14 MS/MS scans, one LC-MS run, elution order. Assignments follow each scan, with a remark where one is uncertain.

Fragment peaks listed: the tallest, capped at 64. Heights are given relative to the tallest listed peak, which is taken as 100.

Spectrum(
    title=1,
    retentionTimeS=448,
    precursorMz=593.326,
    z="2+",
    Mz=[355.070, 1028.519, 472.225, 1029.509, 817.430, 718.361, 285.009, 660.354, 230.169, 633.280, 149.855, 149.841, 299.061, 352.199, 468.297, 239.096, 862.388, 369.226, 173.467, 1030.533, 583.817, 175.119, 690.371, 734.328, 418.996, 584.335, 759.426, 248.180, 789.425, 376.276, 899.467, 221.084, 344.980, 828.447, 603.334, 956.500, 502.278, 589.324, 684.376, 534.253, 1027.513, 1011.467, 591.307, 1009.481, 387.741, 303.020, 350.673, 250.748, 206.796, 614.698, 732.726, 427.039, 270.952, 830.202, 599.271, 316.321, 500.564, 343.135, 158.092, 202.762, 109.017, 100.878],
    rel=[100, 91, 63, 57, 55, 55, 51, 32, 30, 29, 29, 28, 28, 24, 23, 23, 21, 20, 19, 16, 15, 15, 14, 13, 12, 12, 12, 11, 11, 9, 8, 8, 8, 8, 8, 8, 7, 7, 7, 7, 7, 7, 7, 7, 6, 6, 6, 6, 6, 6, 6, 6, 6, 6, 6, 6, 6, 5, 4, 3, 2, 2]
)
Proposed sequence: [+229.1629]-GSQSEVPPR
Conf.: secure
Next best: none found
PTMs: a TMT 6/10/11-plex tag on the N-terminus | Monoisotopic mass: 1184.6352 Da | Taxon: Chlamydomonas reinhardtii | Neutral mass: 1184.637 Da
Annotated peaks: y1-NH3 at 158.092, y1 at 175.119, y3-NH3 at 352.199, y3 at 369.226, y4 at 468.297, b3 at 502.278, b4 at 589.324, y6 at 684.376, a5 at 690.371, b5 at 718.361, b6 at 817.430, y8 at 899.467

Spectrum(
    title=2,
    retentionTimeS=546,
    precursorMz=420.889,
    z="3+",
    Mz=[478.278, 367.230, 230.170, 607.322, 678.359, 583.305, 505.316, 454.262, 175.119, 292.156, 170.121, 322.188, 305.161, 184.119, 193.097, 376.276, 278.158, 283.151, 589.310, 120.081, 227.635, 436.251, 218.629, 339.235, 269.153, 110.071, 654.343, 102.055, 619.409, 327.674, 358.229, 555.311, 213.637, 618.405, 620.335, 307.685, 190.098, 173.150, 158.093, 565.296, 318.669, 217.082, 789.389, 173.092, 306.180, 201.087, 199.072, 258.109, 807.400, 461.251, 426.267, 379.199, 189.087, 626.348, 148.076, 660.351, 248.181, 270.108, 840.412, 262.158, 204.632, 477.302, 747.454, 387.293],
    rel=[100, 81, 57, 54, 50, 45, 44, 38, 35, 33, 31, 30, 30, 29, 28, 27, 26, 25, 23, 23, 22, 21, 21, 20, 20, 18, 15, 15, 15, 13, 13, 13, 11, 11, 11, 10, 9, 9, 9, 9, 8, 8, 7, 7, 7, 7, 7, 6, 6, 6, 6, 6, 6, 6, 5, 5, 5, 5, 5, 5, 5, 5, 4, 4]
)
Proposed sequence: [+229.1629]-HSEAEGVFR
Conf.: secure
Next best: none found
PTMs: a TMT 6/10/11-plex tag on the N-terminus | Monoisotopic mass: 1259.6461 Da | Taxon: Chlamydomonas reinhardtii | Neutral mass: 1259.645 Da
Annotated peaks: Imm-E at 102.055, Imm-H at 110.071, Imm-F at 120.081, y1-NH3 at 158.093, EA-CO internal at 173.092, y1 at 175.119, b1^2+ at 184.119, SE-CO internal at 189.087, SE-H2O internal at 199.072, EA internal at 201.087, SE internal at 217.082, b2-H2O^2+ at 218.629, b2^2+ at 227.635, cleaved tag at 230.170, AEG internal at 258.109, b3-H2O^2+ at 283.151, b3^2+ at 292.156, y2-NH3 at 305.161, b4-H2O^2+ at 318.669, y2 at 322.188, b4^2+ at 327.674, a1 at 339.235, b1 at 367.230, a2 at 426.267, b2-H2O at 436.251, b2 at 454.262, y4-NH3 at 461.251, y4 at 478.278, a3 at 555.311, b3-H2O at 565.296, b3 at 583.305, y5-H2O at 589.310, y5 at 607.322, a4 at 626.348, b4 at 654.343, y6-H2O at 660.351, y6 at 678.359, y7-H2O at 789.389, y7 at 807.400, b6 at 840.412

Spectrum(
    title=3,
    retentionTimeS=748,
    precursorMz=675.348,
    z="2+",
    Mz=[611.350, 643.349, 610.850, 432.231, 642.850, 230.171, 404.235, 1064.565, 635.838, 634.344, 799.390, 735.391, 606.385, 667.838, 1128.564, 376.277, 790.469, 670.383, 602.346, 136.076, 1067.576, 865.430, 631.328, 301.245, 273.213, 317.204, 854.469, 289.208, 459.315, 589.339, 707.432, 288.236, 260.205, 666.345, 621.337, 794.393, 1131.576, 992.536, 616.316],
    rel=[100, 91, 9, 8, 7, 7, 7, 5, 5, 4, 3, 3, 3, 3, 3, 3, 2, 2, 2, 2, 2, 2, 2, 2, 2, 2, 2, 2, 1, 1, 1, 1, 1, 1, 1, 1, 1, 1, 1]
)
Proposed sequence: [+229.1629]-SDM[+15.9949]TFM[+15.9949]K[+229.1629]
Conf.: probable
Next best: none found
PTMs: a TMT 6/10/11-plex tag on the N-terminus, oxidation on M3, oxidation on M6 and a TMT 6/10/11-plex tag on K7 | Monoisotopic mass: 1348.6773 Da | Taxon: Chlamydomonas reinhardtii | Neutral mass: 1348.681 Da
Annotated peaks: cleaved tag at 230.171, a1 at 289.208, b1 at 317.204, y1 at 376.277, a2 at 404.235, b2 at 432.231, y2-CH4SO at 459.315, y3-CH4SO at 606.385, b4-CH4SO at 616.316, precursor-CH4SO^2+ at 643.349, precursor-H2O^2+ at 666.345, y3 at 670.383, y4-CH4SO at 707.432, y5-CH4SO at 854.469

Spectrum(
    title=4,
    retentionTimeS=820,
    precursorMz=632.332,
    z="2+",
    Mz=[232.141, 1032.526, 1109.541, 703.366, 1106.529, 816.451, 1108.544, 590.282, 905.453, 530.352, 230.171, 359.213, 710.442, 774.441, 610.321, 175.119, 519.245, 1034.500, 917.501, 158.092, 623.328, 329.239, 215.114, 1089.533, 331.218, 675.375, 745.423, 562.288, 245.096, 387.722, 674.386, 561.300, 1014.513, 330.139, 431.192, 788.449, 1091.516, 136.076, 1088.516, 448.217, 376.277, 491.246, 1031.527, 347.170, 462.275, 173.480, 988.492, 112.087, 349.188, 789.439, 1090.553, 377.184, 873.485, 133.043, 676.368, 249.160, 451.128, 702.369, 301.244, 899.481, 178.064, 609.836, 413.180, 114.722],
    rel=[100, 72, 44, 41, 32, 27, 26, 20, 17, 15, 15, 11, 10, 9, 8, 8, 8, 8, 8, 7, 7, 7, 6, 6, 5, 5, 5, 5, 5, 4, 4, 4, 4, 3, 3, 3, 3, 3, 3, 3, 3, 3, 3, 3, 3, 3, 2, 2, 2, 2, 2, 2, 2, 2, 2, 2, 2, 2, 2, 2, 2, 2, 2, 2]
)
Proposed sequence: [+229.1629]-EC[+57.0215]ALITDGR
Conf.: secure
Next best: none found
PTMs: a TMT 6/10/11-plex tag on the N-terminus and carbamidomethylation on C2 | Monoisotopic mass: 1262.6492 Da | Taxon: Chlamydomonas reinhardtii | Neutral mass: 1262.649 Da
Annotated peaks: Imm-R-NH3 at 112.087, Imm-C(cam) at 133.043, y1-NH3 at 158.092, y1 at 175.119, y2-NH3 at 215.114, cleaved tag at 230.171, y2 at 232.141, y3-NH3 at 330.139, a1 at 331.218, y3 at 347.170, b1 at 359.213, y4-NH3 at 431.192, y4 at 448.217, a2 at 491.246, b2 at 519.245, y5 at 561.300, a3 at 562.288, b3 at 590.282, precursor-H2O^2+ at 623.328, y6 at 674.386, a4 at 675.375, b4 at 703.366, y7 at 745.423, b5 at 816.451, b6-H2O at 899.481, y8 at 905.453, b6 at 917.501, b7-H2O at 1014.513, b7 at 1032.526

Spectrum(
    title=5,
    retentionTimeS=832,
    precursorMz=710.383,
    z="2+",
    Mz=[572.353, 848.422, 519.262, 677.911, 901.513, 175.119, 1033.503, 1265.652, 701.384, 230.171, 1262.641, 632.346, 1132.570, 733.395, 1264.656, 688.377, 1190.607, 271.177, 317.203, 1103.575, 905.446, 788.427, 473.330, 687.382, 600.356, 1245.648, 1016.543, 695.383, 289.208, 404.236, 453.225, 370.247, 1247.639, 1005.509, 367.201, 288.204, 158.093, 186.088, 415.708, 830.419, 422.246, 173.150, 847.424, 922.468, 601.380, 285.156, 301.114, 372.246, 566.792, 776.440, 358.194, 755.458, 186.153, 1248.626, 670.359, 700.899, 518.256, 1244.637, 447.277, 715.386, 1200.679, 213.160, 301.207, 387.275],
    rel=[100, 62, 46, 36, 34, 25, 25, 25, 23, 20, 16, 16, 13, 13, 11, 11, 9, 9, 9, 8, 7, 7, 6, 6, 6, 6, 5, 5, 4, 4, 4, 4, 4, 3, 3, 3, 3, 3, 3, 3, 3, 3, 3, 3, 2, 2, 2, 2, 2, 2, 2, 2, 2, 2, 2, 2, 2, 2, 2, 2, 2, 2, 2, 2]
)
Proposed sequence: [+229.1629]-SSDLTDGQVIR
Conf.: probable
Next best: none found
PTMs: a TMT 6/10/11-plex tag on the N-terminus | Monoisotopic mass: 1418.7568 Da | Taxon: Chlamydomonas reinhardtii | Neutral mass: 1418.751 Da
Annotated peaks: y1-NH3 at 158.093, y1 at 175.119, GQ internal at 186.088, VI internal at 213.160, cleaved tag at 230.171, y2-NH3 at 271.177, GQV internal at 285.156, y2 at 288.204, a1 at 289.208, DGQ internal at 301.114, b1 at 317.203, y3-NH3 at 370.247, y3 at 387.275, b2 at 404.236, b3 at 519.262, y5 at 572.353, b4 at 632.346, y6-NH3 at 670.359, y6 at 687.382, precursor-H2O^2+ at 701.384, b5-H2O at 715.386, b5 at 733.395, y7 at 788.427, b6-H2O at 830.419, b6 at 848.422, y8 at 901.513, b7 at 905.446, a8 at 1005.509, y9 at 1016.543, b8 at 1033.503, y10 at 1103.575, b9 at 1132.570, b10 at 1245.648

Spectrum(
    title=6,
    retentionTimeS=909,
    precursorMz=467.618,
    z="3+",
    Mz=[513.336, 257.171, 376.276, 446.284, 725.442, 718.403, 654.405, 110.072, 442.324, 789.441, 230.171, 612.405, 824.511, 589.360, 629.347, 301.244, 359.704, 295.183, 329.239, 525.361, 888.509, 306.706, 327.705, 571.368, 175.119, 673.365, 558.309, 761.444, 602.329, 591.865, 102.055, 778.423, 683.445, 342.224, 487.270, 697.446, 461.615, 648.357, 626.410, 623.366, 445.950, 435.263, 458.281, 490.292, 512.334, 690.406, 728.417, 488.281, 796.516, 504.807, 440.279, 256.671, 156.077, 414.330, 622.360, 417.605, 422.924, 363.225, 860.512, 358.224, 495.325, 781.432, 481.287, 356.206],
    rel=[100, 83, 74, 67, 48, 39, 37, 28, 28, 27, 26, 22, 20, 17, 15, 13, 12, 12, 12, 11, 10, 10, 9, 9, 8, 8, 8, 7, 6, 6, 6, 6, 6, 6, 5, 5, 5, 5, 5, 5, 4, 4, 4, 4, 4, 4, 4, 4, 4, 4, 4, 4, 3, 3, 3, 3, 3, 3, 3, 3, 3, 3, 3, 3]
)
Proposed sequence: [+229.1629]-VLM[+15.9949]EAVHK[+229.1629]
Conf.: secure
Next best: none found
PTMs: a TMT 6/10/11-plex tag on the N-terminus, oxidation on M3 and a TMT 6/10/11-plex tag on K8 | Monoisotopic mass: 1399.8263 Da | Taxon: Chlamydomonas reinhardtii | Neutral mass: 1399.832 Da
Annotated peaks: Imm-E at 102.055, Imm-H at 110.072, cleaved tag at 230.171, y2^2+ at 257.171, a1 at 301.244, y3^2+ at 306.706, b1 at 329.239, y4^2+ at 342.224, y1 at 376.276, a2 at 414.330, b2 at 442.324, precursor-CH4SO^3+ at 446.284, precursor-H2O^3+ at 461.615, y2-H2O at 495.325, y2 at 513.336, b3-CH4SO at 525.361, b3 at 589.360, y3 at 612.405, b4-CH4SO at 654.405, y4 at 683.445, a4 at 690.406, b4 at 718.403, b5-CH4SO at 725.442, a5 at 761.444, b5 at 789.441, b6-CH4SO at 824.511, a6 at 860.512, b6 at 888.509

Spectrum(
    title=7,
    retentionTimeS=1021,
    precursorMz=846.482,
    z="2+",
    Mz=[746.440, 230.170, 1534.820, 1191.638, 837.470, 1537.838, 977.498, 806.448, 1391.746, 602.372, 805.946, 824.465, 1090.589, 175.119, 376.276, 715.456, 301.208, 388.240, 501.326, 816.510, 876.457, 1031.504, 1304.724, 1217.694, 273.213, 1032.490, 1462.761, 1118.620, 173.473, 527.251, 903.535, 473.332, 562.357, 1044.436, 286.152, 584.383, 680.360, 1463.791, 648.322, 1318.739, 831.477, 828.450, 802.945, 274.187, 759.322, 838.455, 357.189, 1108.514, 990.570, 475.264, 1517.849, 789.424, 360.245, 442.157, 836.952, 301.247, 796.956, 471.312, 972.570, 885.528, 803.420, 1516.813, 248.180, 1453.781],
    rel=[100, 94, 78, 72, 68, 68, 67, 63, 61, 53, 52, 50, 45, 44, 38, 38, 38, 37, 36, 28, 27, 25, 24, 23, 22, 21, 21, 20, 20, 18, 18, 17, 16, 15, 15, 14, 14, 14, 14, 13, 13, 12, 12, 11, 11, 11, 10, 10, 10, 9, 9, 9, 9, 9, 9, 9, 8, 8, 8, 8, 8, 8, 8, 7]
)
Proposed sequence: [+229.1629]-ASLTITSSQVTAQR
Conf.: secure
Next best: none found
PTMs: a TMT 6/10/11-plex tag on the N-terminus | Monoisotopic mass: 1690.9417 Da | Taxon: Chlamydomonas reinhardtii | Neutral mass: 1690.949 Da
Annotated peaks: y1 at 175.119, cleaved tag at 230.170, a1 at 273.213, y2-NH3 at 286.152, b1 at 301.208, y3-NH3 at 357.189, a2 at 360.245, b2 at 388.240, a3 at 473.332, y4 at 475.264, b3 at 501.326, b4 at 602.372, b5 at 715.456, y7 at 789.424, b6 at 816.510, precursor-H2O^2+ at 837.470, y8 at 876.457, b7-H2O at 885.528, b7 at 903.535, b8-H2O at 972.570, y9 at 977.498, b8 at 990.570, y10 at 1090.589, b9 at 1118.620, y11 at 1191.638, b10 at 1217.694, y12 at 1304.724, b11 at 1318.739, y13 at 1391.746, b13 at 1517.849

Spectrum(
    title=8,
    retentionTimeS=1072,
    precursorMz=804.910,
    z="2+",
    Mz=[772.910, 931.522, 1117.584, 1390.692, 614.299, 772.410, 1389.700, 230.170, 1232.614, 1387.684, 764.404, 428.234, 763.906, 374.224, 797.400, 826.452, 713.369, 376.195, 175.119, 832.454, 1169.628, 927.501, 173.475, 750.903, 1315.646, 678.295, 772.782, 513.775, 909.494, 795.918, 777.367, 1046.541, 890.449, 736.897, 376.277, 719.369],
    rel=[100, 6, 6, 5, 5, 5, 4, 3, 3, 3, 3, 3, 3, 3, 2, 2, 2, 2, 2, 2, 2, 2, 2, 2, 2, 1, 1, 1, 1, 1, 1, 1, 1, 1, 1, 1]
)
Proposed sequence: [+229.1629]-M[+15.9949]DADVLTIENSR
Conf.: secure
Next best: none found
PTMs: a TMT 6/10/11-plex tag on the N-terminus and oxidation on M1 | Monoisotopic mass: 1607.8028 Da | Neutral mass: 1607.805 Da
Annotated peaks: y1 at 175.119, cleaved tag at 230.170, y3 at 376.195, b2-CH4SO at 428.234, b4-CH4SO at 614.299, b4 at 678.295, b5-CH4SO at 713.369, y6 at 719.369, precursor-CH4SO^2+ at 772.910, b5 at 777.367, b6-CH4SO at 826.452, y7 at 832.454, b6 at 890.449, b7-CH4SO at 927.501, y8 at 931.522, y9 at 1046.541, y10 at 1117.584, b9-CH4SO at 1169.628, y11 at 1232.614

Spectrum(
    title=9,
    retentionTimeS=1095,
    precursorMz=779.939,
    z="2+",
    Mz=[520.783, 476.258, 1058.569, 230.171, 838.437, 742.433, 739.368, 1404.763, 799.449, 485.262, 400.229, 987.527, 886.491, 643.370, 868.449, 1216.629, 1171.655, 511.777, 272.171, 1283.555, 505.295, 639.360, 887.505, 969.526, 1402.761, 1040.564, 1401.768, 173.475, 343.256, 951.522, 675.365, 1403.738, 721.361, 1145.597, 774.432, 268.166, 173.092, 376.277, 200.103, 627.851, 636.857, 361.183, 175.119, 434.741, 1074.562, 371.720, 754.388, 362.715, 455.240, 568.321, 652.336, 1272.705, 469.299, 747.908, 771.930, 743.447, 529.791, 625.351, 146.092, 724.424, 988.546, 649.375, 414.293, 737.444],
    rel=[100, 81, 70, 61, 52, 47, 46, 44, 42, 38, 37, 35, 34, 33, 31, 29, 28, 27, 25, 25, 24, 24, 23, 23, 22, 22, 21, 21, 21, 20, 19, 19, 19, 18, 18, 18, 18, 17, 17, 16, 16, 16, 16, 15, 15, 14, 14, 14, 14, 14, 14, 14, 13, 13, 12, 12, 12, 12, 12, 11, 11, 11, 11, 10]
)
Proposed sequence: [+229.1629]-LAAGAVESTGGALGR
Conf.: favoured
Next best: [+229.1629]-LAAGAEVSTGGALGR (outside chance)
These differ by one swap of neighbours.
Neutral mass: 1557.863 Da
Annotated peaks (top candidate): y1 at 175.119, cleaved tag at 230.171, b1 at 343.256, b2 at 414.293, y12 at 1074.562, y13 at 1145.597, y14 at 1216.629

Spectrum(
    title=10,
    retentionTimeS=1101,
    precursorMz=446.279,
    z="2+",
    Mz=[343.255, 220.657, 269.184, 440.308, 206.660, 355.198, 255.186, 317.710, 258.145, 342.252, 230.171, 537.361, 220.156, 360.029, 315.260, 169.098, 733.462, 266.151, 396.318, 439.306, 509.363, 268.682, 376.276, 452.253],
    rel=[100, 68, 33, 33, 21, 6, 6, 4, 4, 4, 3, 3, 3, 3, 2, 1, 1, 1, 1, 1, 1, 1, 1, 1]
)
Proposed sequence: [+229.1629]-LPPPPAA
Conf.: probable
Next best: none found
PTMs: a TMT 6/10/11-plex tag on the N-terminus | Monoisotopic mass: 890.5428 Da | Neutral mass: 890.543 Da
Annotated peaks: PA internal at 169.098, cleaved tag at 230.171, y3 at 258.145, PPA internal at 266.151, a1 at 315.260, b1 at 343.255, y4 at 355.198, b2 at 440.308, y5 at 452.253, a3 at 509.363, b3 at 537.361

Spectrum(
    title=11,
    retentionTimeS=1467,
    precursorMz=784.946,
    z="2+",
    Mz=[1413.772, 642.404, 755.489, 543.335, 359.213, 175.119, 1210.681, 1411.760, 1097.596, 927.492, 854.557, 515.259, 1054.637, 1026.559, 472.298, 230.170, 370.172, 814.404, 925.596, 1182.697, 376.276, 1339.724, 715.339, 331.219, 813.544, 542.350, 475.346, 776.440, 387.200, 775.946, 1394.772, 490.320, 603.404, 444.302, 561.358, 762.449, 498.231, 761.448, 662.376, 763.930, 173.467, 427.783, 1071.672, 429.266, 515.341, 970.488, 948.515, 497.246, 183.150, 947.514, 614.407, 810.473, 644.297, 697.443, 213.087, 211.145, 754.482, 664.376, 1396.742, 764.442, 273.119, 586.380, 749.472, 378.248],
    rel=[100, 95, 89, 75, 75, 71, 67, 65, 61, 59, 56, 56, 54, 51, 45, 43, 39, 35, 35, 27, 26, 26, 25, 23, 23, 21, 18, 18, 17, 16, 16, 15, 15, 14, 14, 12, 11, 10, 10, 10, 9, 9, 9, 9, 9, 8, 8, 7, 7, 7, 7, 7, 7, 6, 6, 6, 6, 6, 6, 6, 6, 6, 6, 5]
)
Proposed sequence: [+229.1629]-ELAVIVAEQPDR
Conf.: secure
Next best: none found
PTMs: a TMT 6/10/11-plex tag on the N-terminus | Monoisotopic mass: 1567.8773 Da | Taxon: Chlamydomonas reinhardtii | Neutral mass: 1567.877 Da
Annotated peaks: y1 at 175.119, PD internal at 213.087, cleaved tag at 230.170, y2-NH3 at 273.119, a1 at 331.219, b1 at 359.213, y3-NH3 at 370.172, y3 at 387.200, a2 at 444.302, b2 at 472.298, y4-H2O at 497.246, y4-NH3 at 498.231, y4 at 515.259, a3 at 515.341, b3 at 543.335, a4 at 614.407, b4 at 642.404, y5 at 644.297, y6 at 715.339, b5 at 755.489, precursor-H2O^2+ at 775.946, precursor-NH3^2+ at 776.440, y7 at 814.404, b6 at 854.557, b7 at 925.596, y8 at 927.492, y9 at 1026.559, b8 at 1054.637, y10 at 1097.596, b9 at 1182.697, y11 at 1210.681, b11 at 1394.772

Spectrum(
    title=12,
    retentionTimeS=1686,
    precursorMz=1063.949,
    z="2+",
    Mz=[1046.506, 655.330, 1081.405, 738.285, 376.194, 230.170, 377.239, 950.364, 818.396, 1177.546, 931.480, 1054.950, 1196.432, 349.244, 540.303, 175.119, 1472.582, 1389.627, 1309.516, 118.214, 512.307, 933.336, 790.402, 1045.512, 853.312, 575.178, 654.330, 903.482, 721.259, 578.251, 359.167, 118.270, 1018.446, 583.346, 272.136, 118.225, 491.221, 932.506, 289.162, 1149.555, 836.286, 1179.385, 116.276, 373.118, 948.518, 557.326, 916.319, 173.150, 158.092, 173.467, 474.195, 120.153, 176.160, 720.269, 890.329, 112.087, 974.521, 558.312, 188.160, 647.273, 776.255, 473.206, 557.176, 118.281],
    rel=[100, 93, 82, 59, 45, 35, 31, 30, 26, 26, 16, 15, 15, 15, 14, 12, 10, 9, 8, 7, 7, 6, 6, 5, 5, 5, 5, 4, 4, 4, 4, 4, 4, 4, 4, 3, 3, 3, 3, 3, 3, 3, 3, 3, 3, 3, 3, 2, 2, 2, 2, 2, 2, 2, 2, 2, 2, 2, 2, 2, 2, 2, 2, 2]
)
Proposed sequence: [+229.1629]-FYDYLDMPDC[+57.0215]SDSNR
Conf.: probable
Next best: none found
PTMs: a TMT 6/10/11-plex tag on the N-terminus and carbamidomethylation on C10 | Monoisotopic mass: 2125.8924 Da | Taxon: Chlamydomonas reinhardtii | Neutral mass: 2125.883 Da
Annotated peaks: Imm-R-NH3 at 112.087, y1-NH3 at 158.092, y1 at 175.119, cleaved tag at 230.170, y2-NH3 at 272.136, y2 at 289.162, a1 at 349.244, y3-NH3 at 359.167, PDC[+57.0215] internal at 373.118, y3 at 376.194, b1 at 377.239, y4-NH3 at 474.195, y4 at 491.221, a2 at 512.307, b2 at 540.303, PDC[+57.0215]SD internal at 575.178, y5 at 578.251, b3 at 655.330, y6-H2O at 720.269, y6-NH3 at 721.259, y6 at 738.285, a4 at 790.402, b4 at 818.396, y7-NH3 at 836.286, y7 at 853.312, a5 at 903.482, b5 at 931.480, y8-NH3 at 933.336, y8 at 950.364, b6 at 1046.506, precursor-H2O^2+ at 1054.950, y9 at 1081.405, a7 at 1149.555, b7 at 1177.546, y10 at 1196.432, y11 at 1309.516, b9 at 1389.627, y12 at 1472.582

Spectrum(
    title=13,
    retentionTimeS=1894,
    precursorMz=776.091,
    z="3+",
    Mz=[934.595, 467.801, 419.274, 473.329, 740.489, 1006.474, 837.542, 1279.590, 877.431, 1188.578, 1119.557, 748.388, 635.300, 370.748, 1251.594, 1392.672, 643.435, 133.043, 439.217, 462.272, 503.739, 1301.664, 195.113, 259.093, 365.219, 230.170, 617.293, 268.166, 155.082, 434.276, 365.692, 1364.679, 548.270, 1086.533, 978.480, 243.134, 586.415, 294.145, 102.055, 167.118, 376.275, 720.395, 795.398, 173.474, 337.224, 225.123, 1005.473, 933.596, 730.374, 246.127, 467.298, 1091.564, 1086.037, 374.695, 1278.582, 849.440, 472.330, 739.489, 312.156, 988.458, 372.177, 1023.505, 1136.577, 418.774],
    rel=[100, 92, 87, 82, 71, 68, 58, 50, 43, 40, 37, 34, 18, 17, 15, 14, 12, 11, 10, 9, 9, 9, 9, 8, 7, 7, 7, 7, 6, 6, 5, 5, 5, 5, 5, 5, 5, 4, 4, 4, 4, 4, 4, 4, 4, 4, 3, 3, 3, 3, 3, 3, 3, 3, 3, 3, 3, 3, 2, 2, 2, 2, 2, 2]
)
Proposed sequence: [+229.1629]-GC[+57.0215]TSLEELC[+57.0215]IPPPGLPK[+229.1629]
Conf.: secure
Next best: none found
PTMs: a TMT 6/10/11-plex tag on the N-terminus, carbamidomethylation on C2, carbamidomethylation on C9 and a TMT 6/10/11-plex tag on K17 | Monoisotopic mass: 2325.2478 Da | Taxon: Chlamydomonas reinhardtii | Neutral mass: 2325.251 Da
Annotated peaks: Imm-E at 102.055, Imm-C(cam) at 133.043, PG internal at 155.082, PP-CO internal at 167.118, PP internal at 195.113, LE-H2O internal at 225.123, cleaved tag at 230.170, LE internal at 243.134, EE internal at 259.093, PGL internal at 268.166, PPGL internal at 365.219, y5^2+ at 370.748, LEE internal at 372.177, y1 at 376.275, y6^2+ at 419.274, PPPGL internal at 462.272, y7^2+ at 467.801, y2 at 473.329, b3 at 548.270, y3 at 586.415, b4-H2O at 617.293, b4 at 635.300, y4 at 643.435, a5 at 720.395, b5-H2O at 730.374, y5 at 740.489, b5 at 748.388, y6 at 837.542, a6 at 849.440, b6 at 877.431, y7 at 934.595, a7 at 978.480, b7-H2O at 988.458, b7 at 1006.474, a8 at 1091.564, b8 at 1119.557, a9 at 1251.594, b9 at 1279.590, a10 at 1364.679, b10 at 1392.672

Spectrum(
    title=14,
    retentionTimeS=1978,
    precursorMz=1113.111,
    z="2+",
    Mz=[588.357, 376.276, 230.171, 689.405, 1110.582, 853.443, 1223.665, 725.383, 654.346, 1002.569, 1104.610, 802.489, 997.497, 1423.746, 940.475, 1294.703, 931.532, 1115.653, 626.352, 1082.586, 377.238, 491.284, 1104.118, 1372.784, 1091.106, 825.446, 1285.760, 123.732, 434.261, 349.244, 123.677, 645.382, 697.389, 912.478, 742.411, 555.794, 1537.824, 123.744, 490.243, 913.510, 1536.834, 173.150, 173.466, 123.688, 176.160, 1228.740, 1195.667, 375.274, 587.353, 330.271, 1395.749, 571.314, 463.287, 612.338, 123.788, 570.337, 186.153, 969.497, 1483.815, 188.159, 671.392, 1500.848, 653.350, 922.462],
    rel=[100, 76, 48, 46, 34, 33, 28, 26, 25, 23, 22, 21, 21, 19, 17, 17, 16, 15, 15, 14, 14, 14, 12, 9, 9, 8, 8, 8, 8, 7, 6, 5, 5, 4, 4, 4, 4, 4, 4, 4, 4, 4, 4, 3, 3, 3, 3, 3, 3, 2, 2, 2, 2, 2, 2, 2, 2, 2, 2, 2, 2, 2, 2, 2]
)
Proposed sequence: [+229.1629]-FGGYAQSGLLAEITPDK[+229.1629]
Conf.: secure
Next best: none found
PTMs: a TMT 6/10/11-plex tag on the N-terminus and a TMT 6/10/11-plex tag on K17 | Monoisotopic mass: 2224.2145 Da | Taxon: Escherichia coli | Neutral mass: 2224.207 Da
Annotated peaks: cleaved tag at 230.171, a1 at 349.244, y1 at 376.276, b1 at 377.238, b2 at 434.261, a3 at 463.287, b3 at 491.284, y3 at 588.357, a4 at 626.352, b4 at 654.346, y4-H2O at 671.392, y4 at 689.405, a5 at 697.389, b5 at 725.383, y12-NH3^2+ at 742.411, y5 at 802.489, a6 at 825.446, b6 at 853.443, a7 at 912.478, b7-H2O at 922.462, y6 at 931.532, b7 at 940.475, a8 at 969.497, b8 at 997.497, y7 at 1002.569, a9 at 1082.586, precursor-H2O^2+ at 1104.118, precursor-NH3^2+ at 1104.610, b9 at 1110.582, y8 at 1115.653, a10 at 1195.667, b10 at 1223.665, y9 at 1228.740, y10 at 1285.760, b11 at 1294.703, y11 at 1372.784, a12 at 1395.749, b12 at 1423.746, y12-NH3 at 1483.815, y12 at 1500.848, b13 at 1536.834

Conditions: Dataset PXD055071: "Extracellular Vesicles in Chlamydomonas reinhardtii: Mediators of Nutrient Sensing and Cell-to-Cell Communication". Biological source: Chlamydomonas reinhardtii. Experimental condition: material: extracellular vesicles from culture medium. The digest was prepared with trypsin. Setup: Orbitrap Fusion, HCD.